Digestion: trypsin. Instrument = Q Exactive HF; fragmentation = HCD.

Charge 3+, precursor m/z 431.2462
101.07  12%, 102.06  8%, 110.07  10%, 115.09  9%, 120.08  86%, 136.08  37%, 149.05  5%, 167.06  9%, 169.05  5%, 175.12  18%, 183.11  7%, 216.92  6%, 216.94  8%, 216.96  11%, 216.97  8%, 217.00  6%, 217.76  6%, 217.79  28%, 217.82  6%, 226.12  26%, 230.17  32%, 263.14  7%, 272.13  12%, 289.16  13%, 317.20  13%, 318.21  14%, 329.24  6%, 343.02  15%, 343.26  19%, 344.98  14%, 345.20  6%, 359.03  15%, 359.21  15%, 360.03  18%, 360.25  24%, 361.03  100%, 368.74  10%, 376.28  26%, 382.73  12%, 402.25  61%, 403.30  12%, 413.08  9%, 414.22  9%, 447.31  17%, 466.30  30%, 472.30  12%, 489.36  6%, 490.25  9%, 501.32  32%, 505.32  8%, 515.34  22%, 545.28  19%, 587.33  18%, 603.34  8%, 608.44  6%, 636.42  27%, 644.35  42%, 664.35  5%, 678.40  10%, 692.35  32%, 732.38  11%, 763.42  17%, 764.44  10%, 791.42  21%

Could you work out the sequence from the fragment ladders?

The uncharged mass of the precursor at m/z 431.2462 (3+) is 1290.717 Da.

y series (read from the C-terminus; start 19.018, water plus a proton):
y1 175.12: +156.10 = R
y2 289.16: +114.04 = N
y3 402.25: +113.09 = L/I
y4 501.32: +99.07 = V
Delta (MH+ - last y): 790.40 = a gap, not read here

b ladder from the N-terminus, baseline proton = 1.007:
b1 359.21: +358.20 = E with the terminal +229.16
b2 472.30: +113.09 = L/I
b3 587.33: +115.03 = D
b4 644.35: +57.02 = G
b5 791.42: +147.07 = F

The matching peptide is (+229.16)-EIDGFVLNR; 1290.713 Da is its calculated mass. These steps cannot tell L from I.

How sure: 99%
Annotation: 102.06 is immonium E, 120.08 is immonium F, 175.12 is y1, 230.17 is cleaved tag, 272.13 is y2-17, 289.16 is y2, 359.21 is b1, 402.25 is y3, 472.30 is b2, 501.32 is y4, 587.33 is b3, 644.35 is b4, 763.42 is a5, 791.42 is b5